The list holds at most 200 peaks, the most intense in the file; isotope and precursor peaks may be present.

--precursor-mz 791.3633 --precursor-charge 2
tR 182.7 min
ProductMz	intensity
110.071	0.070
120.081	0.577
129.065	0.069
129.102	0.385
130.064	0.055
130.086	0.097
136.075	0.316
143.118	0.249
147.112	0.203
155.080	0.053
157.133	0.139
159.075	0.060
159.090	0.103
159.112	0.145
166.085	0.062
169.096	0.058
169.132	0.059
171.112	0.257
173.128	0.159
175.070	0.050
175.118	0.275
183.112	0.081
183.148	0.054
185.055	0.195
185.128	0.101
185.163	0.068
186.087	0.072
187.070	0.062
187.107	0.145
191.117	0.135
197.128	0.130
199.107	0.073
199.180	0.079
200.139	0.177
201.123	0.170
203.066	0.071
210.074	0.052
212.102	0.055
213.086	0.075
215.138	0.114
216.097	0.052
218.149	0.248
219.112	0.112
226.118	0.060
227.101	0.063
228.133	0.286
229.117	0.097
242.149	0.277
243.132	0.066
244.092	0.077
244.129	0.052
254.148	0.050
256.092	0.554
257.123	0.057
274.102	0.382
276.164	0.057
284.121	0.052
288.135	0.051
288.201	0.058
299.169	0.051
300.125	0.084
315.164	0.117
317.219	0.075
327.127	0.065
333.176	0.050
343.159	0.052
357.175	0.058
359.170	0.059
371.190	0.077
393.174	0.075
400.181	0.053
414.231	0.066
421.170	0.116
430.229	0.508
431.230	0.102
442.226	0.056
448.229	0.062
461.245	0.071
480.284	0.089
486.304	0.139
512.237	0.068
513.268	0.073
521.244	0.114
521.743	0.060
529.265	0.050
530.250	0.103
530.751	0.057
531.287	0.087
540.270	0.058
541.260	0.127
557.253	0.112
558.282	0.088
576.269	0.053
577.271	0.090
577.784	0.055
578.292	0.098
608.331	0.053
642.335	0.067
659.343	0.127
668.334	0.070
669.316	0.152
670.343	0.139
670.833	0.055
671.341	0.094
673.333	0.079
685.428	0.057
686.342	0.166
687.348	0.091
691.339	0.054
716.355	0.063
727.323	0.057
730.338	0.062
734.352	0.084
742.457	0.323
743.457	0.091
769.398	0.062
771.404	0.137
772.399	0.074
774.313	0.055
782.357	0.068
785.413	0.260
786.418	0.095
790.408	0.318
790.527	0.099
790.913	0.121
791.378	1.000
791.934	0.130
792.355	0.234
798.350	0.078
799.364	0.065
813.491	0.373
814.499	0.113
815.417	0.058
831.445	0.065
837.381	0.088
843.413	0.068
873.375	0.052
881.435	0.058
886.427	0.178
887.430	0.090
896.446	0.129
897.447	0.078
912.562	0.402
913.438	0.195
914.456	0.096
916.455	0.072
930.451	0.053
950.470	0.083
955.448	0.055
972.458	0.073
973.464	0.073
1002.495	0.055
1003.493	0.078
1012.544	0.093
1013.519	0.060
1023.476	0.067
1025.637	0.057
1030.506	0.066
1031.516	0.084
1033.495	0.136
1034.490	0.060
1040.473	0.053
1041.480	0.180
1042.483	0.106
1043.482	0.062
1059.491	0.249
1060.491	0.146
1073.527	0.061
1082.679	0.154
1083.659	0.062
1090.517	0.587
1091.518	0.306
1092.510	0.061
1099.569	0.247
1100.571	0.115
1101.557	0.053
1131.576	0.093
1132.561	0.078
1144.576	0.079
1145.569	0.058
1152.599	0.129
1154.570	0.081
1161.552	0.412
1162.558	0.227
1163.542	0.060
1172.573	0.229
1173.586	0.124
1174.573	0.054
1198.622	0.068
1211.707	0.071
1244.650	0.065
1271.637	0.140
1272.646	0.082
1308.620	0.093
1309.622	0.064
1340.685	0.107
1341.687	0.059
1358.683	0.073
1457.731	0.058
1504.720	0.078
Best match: DSAFAGFDYQYVAK [99%]
Molecular formula: C74H100N16O23; Theoretical neutral mass: 1580.7147 Da; Explained intensity: 25%; Backbone bonds with an ion: 11 of 13
Fragment matches: 147.112 y1; 218.149 y2; 317.219 y3; 480.284 y4; 771.404 y6; 886.427 y7; 1033.495 y8; 1090.517 y9; 1161.552 y10; 1308.620 y11; 203.066 b2; 274.102 b3; 421.170 b4; 129.102 y1-H2O; 130.086 y1-NH3; 200.139 y2-H2O; 201.123 y2-NH3; 185.055 b2-H2O; 256.092 b3-H2O; 175.070 a2; 393.174 a4; 782.357 p-H2O^2; 120.081 immonium F; 136.075 immonium Y; 887.430 y7 13C; 1034.490 y8 13C; 1091.518 y9 13C; 1162.558 y10 13C; 1309.622 y11 13C

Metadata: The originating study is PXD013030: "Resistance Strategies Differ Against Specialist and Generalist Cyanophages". The sample: organism: Synechococcus; treatment: cyanophage infection. The proteins underwent trypsin digestion. MS2 spectra: HCD, acquired on Q Exactive.